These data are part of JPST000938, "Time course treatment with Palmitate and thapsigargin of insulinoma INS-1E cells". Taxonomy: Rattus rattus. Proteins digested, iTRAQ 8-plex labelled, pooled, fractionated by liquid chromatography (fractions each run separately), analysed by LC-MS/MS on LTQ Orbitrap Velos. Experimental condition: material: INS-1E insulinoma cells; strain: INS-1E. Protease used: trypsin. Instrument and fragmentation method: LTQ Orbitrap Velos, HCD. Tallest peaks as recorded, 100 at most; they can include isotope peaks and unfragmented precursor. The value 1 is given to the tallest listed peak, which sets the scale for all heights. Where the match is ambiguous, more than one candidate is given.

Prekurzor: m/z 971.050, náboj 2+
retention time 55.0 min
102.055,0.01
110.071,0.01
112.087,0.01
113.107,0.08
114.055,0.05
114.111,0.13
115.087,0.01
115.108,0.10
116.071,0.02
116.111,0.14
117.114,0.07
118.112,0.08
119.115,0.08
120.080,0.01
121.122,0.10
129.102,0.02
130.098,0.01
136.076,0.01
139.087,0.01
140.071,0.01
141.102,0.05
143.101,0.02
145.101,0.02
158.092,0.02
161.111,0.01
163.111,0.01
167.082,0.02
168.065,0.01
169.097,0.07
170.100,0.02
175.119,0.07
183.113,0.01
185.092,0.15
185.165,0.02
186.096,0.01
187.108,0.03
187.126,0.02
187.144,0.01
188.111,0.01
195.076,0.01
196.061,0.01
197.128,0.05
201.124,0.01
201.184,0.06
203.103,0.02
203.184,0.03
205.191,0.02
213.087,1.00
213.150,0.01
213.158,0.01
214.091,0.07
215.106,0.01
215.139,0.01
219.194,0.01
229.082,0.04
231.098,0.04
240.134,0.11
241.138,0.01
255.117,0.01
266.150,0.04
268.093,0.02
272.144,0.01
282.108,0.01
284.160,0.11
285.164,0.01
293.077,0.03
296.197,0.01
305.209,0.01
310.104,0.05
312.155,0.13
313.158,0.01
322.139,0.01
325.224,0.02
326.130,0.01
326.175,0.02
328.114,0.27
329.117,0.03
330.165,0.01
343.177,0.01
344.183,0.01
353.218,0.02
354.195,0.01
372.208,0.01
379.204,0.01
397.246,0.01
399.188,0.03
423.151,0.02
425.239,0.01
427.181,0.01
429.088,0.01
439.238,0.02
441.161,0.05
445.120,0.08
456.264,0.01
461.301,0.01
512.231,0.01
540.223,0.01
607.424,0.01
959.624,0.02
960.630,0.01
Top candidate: [Acetyl]-ADPDVLTEVPAALK[iTRAQ8plex]R
Reliability: 0.90
PTMs: acetylation on the N-terminus and an iTRAQ 8-plex tag on K14
Elemental formula: C79[13C]7H145N22[15N]O27
Observed mass: 1940.085 Da
Interpreted peaks:
102.055 → immonium E
112.087 → immonium R-17
113.107 → reporter
114.111 → reporter
115.108 → reporter
116.111 → reporter
117.114 → reporter
118.112 → reporter
119.115 → reporter
121.122 → reporter
158.092 → y1-17
175.119 → y1
229.082 → b2
305.209 → cleaved tag
326.130 → b3
423.151 → b4-18
441.161 → b4
512.231 → a5
540.223 → b5
607.424 → y2
959.624 → y6
960.630 → y6 iso1